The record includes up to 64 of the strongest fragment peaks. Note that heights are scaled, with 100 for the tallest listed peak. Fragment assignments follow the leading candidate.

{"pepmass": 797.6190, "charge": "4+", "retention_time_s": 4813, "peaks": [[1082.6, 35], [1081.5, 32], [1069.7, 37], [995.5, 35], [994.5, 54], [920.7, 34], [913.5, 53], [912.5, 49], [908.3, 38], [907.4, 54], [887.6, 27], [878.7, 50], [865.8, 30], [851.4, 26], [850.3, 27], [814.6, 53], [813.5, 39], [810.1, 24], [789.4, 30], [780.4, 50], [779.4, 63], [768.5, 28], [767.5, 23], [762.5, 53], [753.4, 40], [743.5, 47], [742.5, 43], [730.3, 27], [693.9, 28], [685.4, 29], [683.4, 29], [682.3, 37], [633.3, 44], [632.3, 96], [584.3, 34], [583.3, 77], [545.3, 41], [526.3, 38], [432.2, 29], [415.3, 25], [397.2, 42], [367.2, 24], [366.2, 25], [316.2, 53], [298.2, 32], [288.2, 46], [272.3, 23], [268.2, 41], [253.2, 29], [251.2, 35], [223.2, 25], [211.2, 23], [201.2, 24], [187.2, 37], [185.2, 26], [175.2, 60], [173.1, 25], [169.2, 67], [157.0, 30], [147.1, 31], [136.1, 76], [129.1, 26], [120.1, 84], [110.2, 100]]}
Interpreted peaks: imm(H) = 110.2, y5+ = 632.3, imm(F) = 120.1, imm(Y) = 136.1, y6+ = 779.4, y1+ = 175.2, y9+ = 994.5, y8+ = 907.4, b12++ = 762.5, b2+ = 316.2, y5+ isotope = 633.3, y4+ = 545.3, y8+ isotope = 908.3, y9+ isotope = 995.5, y24+++ = 920.7, y10+ = 1081.5, y1-H2O+ = 157.0, y3+ = 432.2, b14++ = 887.6, b13-H2O++ = 810.1, y14-H2O++ = 767.5
Ranking:
1. EWLHDSQM(+15.99)DLHDIHIGYSSGAFSLQER	0.99
Formula: C139H203N39O46S
Monoisotopic mass: 3186.4465 Da
Bonds covered: 12 of 26
Order taken from the database: E1-W2, H4-D12, I13-H14, I15-Y17, G20-A21, Q25-E26

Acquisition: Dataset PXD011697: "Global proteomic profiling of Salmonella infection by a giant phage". Conditions of this sample: organism: Salmonella enterica serovar Typhimurium; material: cells; medium: M9CA medium with glucose. Digestion enzyme: trypsin. Data were collected on Orbitrap Fusion Lumos. Fragment tolerance: 0.5 m/z.